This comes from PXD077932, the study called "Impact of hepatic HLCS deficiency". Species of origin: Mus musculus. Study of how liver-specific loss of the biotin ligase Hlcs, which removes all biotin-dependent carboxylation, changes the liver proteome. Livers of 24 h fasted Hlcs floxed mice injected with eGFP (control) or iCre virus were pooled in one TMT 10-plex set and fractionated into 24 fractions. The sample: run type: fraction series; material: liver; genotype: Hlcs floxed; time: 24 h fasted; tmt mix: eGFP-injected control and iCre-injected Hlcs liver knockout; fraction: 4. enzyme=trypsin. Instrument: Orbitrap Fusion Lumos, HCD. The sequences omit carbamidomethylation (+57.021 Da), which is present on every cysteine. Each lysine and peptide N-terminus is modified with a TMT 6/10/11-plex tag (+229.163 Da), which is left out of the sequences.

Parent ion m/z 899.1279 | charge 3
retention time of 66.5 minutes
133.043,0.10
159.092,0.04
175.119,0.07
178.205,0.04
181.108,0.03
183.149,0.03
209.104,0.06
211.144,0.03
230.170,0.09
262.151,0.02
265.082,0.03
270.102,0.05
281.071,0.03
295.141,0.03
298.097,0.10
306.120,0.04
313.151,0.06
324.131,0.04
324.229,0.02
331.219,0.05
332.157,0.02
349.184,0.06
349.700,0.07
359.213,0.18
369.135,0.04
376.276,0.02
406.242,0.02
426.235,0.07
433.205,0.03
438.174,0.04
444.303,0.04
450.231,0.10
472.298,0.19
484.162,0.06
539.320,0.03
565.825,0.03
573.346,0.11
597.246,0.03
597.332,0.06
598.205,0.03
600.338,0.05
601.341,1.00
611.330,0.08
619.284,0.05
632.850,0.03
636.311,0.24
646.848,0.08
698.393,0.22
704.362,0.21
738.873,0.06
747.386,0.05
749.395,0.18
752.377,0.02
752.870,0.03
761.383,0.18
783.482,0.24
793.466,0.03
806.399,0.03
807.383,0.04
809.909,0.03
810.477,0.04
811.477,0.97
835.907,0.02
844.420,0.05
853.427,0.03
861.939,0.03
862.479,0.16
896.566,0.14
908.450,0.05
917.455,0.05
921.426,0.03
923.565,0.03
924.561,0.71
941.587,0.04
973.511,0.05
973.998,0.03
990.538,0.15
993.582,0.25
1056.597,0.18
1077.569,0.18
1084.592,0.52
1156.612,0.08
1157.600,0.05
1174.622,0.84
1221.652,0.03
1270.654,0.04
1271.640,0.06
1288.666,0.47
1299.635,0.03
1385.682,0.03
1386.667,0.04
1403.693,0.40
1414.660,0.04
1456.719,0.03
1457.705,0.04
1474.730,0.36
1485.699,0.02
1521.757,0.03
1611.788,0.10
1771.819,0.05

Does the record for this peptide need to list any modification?
Modifications to report: none.

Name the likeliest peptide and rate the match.
#1 ELEPLLCHADNPSQLIWTSSR (99%)

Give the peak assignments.
175.12: y1 +R
262.15: y2 +S
349.18: y3 +S
450.23: y4 +T
636.31: y5 +W
749.40: y6 +I
862.48: y7 +L
990.54: y8 +Q
1077.57: y9 +S
1174.62: y10 +P
1288.67: y11 +N
1403.69: y12 +D
1474.73: y13 +A
1611.79: y14 +H
806.40: y14^2
1771.82: y15 +C
359.21: b1 +E
472.30: b2 +L
601.34: b3 +E
698.39: b4 +P
811.48: b5 +L
924.56: b6 +L
1084.59: b7 +C
1221.65: b8 +H
611.33: b8^2
646.85: b9^2 +A
704.36: b10^2 +D
1521.76: b11 +N
761.38: b11^2
809.91: b12^2 +P
853.43: b13^2 +S
917.46: b14^2 +Q
974.00: b15^2 +L
332.16: y3-17
433.21: y4-17
619.28: y5-17
973.51: y8-17
1156.61: y10-18
1157.60: y10-17
1270.65: y11-18
1271.64: y11-17
1385.68: y12-18
1386.67: y12-17
1456.72: y13-18
1457.71: y13-17
793.47: b5-18
752.38: b11-18^2
752.87: b11-17^2
844.42: b13-18^2
908.45: b14-18^2
331.22: a1
444.30: a2
573.35: a3
783.48: a5
896.57: a6
1056.60: a7
181.11: int(HA-28)
183.15: int(PL-28)
209.10: int(HA)
211.14: int(PL)
270.10: int(CH-28)
295.14: int(PSQ-18)
298.10: int(CH)
313.15: int(PSQ)
324.13: int(HAD)
324.23: int(PLL)
369.14: int(CHA)
426.24: int(PSQL)
438.17: int(HADN)
484.16: int(CHAD)
539.32: int(PSQLI)
133.04: imm. C(cam)
159.09: imm. W
230.17: whole tag

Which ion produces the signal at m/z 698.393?
m/z 698.393 is b4: the first 4 residues (ELEP), charge 1+.

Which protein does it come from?
3-keto-steroid reductase/17-beta-hydroxysteroid dehydrogenase 7 (Hsd17b7, O88736), residues 152 to 172.